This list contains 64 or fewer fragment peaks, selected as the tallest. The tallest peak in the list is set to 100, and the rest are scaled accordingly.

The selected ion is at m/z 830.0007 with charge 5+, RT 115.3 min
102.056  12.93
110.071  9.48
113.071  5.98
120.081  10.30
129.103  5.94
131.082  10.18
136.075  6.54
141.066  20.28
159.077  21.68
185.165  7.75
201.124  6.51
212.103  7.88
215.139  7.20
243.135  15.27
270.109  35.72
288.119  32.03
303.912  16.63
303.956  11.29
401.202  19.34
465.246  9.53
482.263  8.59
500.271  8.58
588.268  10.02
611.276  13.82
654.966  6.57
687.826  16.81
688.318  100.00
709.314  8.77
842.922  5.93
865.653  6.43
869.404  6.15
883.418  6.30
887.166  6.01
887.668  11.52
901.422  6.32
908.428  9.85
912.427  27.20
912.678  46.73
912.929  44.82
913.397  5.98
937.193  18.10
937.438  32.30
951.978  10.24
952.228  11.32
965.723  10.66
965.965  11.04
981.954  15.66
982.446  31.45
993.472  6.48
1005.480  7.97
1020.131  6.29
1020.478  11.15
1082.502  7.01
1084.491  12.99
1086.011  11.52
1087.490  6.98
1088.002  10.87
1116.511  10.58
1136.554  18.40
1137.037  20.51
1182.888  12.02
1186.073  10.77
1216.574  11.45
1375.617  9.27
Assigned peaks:
465.246	y4
709.314	y6 +EN(deam)
937.438	y8 +LD
1084.491	y9 +F
611.276	y10++ +H
1375.617	y12 +PG
688.318	y12++
981.954	y17++
654.966	y17+++
1087.490	y19++ +PN
982.446	y25+++
1020.131	y26+++ +L
159.077	b2 +GT
288.119	b3 +E
401.202	b4 +L
500.271	b5 +V
129.103	y1-H2O
141.066	b2-H2O
270.109	b3-H2O
482.263	b5-H2O
131.082	a2
201.124	int. VT
212.103	int. PN
215.139	int. LT
243.135	int. EL
588.268	int. PEVFD
102.056	imm E
110.071	imm H
120.081	imm F
Peptide call: GTELVTSLTSVLHDDKEFPNPEVFDPGHFLDEN(deam)GNFK
Estimated confidence: probable, 85%
Mods: deamidation on N33
Molecular formula: C186H273N45O63
Monoisotopic mass: 4144.9542 Da
Cleavages seen: 14 of 36
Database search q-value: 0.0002
Precursor neutral mass: 4144.967 Da

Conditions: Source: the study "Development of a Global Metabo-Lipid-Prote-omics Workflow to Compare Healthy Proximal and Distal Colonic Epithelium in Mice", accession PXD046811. The sample was prepared from Mus musculus. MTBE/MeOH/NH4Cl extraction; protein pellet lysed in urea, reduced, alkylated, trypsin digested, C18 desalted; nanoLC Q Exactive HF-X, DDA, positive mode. Conditions of this sample: genotype: wild type; health: healthy. Protease used: trypsin. The mass spectrometer used was Q Exactive HF-X, with HCD as the fragmentation method.